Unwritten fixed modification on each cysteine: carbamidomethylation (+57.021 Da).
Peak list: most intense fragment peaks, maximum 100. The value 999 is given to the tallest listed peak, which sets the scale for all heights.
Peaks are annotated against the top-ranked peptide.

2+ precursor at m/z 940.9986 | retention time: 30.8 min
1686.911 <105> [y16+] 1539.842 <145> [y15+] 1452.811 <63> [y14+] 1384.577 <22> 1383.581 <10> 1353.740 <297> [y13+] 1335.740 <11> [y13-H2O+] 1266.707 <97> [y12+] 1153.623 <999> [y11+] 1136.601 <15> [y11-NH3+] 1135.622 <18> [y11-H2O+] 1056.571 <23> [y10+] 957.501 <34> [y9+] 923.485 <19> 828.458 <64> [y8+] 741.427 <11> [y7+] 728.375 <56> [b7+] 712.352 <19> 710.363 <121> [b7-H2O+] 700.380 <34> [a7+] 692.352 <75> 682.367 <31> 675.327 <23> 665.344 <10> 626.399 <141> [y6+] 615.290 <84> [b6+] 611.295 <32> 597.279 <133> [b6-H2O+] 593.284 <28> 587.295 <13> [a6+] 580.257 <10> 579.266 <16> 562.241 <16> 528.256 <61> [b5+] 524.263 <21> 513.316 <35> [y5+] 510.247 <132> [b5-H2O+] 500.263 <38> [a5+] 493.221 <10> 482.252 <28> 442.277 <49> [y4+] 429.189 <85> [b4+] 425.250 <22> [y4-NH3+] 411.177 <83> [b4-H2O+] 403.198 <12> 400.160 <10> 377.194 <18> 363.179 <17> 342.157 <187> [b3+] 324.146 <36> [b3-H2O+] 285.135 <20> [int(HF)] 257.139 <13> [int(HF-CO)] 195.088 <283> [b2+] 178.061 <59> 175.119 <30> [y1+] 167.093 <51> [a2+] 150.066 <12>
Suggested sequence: GHFSVSIPVESDIAPVAR
ID confidence: high, 99%
Mods: none
Elemental formula: C84H133N23O26
Precursor error: +1.8 ppm
Share of listed intensity explained: 88%
Backbone bonds with an ion: 14 of 17
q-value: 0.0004

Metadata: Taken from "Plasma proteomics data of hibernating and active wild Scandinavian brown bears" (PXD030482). In terms of species, the sample is from Ursus arctos arctos. Sample conditions: material: blood plasma (EDTA); extract: 50K MWCO filter permeate. Proteins were cut into peptides with trypsin. Fragmentation was carried out by HCD, with Q Exactive HF as the instrument.